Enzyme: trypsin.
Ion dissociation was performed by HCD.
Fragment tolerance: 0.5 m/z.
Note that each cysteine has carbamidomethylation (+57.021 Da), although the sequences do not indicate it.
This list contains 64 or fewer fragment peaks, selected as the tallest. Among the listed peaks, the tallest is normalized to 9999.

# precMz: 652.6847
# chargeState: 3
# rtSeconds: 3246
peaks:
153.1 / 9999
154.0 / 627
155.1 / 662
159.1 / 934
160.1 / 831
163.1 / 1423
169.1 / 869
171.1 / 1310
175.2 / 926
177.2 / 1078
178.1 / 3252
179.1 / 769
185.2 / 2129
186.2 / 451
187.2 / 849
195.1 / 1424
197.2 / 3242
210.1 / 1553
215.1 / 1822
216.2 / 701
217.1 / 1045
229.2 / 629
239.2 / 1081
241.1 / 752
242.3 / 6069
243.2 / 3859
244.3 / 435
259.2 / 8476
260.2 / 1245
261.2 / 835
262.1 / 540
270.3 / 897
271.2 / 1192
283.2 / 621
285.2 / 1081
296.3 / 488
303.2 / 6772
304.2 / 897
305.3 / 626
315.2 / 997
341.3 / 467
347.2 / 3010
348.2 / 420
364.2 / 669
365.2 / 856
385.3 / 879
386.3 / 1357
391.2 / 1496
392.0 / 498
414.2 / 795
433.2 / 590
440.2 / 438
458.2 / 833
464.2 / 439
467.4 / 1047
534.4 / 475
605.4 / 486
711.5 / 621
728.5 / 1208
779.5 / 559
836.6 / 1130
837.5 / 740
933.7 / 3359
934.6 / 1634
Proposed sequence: SVQVTNVPVVPGSSATATNK (confident, 99%)
Formula: C83H142N24O30
Calculated mass: 1955.0324 Da
Error: -0.1 ppm
Explained intensity: 24%
Measured neutral mass: 1955.032 Da
Cleavage: one end was not made by the enzyme
Order taken from the database: S1-V2, T5-V7, P8-V10, A17-K20
Fragment ions: 303.2 [y6^2] | 933.7 [y10] | 934.6 [y10+i] | 728.5 [b7] | 836.6 [y9] | 467.4 [y10^2] | 315.2 [b3] | 159.1 [a2] | 169.1 [b2-H2O] | 187.2 [b2] | 414.2 [b4] | 837.5 [y9+i] | 711.5 [b7-NH3] | 433.2 [y4] | 779.5 [y8] | 605.4 [y6] | 534.4 [y5]